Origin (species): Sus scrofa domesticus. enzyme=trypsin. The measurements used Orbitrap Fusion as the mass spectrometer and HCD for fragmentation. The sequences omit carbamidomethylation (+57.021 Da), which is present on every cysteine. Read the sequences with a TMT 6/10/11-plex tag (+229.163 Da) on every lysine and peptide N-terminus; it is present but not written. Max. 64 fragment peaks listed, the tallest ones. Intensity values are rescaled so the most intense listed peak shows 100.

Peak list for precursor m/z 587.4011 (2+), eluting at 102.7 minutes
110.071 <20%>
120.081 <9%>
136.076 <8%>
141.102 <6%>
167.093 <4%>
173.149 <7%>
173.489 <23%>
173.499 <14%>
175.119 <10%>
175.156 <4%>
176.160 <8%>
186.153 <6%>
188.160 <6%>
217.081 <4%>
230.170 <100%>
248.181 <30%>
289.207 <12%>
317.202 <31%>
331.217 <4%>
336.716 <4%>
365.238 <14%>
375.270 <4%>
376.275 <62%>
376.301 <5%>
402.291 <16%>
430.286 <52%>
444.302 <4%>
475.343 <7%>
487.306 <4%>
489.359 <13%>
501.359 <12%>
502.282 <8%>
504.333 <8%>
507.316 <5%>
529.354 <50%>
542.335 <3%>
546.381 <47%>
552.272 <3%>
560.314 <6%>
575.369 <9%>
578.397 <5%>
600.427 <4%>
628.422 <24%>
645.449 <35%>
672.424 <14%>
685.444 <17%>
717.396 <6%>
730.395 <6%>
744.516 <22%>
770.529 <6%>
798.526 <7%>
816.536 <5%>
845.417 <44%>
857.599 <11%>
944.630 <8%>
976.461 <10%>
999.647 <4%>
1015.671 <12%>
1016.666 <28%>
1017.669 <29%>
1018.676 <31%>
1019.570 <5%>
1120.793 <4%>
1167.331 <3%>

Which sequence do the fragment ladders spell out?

Precursor: m/z 587.4011; charge: 2+; neutral mass: 1172.788 Da.

The y ladder begins at 19.018 (water plus a proton) and is read from the C-terminus:
y1 376.275: +357.257 = K(+229.16)
y2 489.359: +113.084 = L/I
y3 546.381: +57.022 = G
y4 645.449: +99.068 = V
y5 744.516: +99.067 = V
y6 857.599: +113.083 = L/I
Interval from the last y ion to the full peptide (MH+): 316.20 = S with the terminal +229.16

Stepping through the b ions from the N-terminus, beginning from a proton (1.007):
b1 317.202: +316.195 = S with the terminal +229.16
b2 430.286: +113.084 = L/I
b3 529.354: +99.068 = V
b4 628.422: +99.068 = V
b5 685.444: +57.022 = G
b6 798.526: +113.082 = L/I
The last b ion falls 357.26 short of MH+ minus water, which corresponds to K(+229.16)

The peptide comes out as SLVVGLK, calculated mass 1172.790 Da. Caveat: nothing in these steps tells L from I.

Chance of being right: 99%
Peak identities: 230.170 (tag ion), 376.275 (y1), 430.286 (b2), 529.354 (b3), 546.381 (y3), 645.449 (y4), 317.202 (b1), 628.422 (b4), 744.516 (y5), 685.444 (b5), 402.291 (a2), 489.359 (y2), 501.359 (a3), 289.207 (a1), 857.599 (y6), 798.526 (b6), 770.529 (a6), 578.397 (p-H2O++), 600.427 (a4)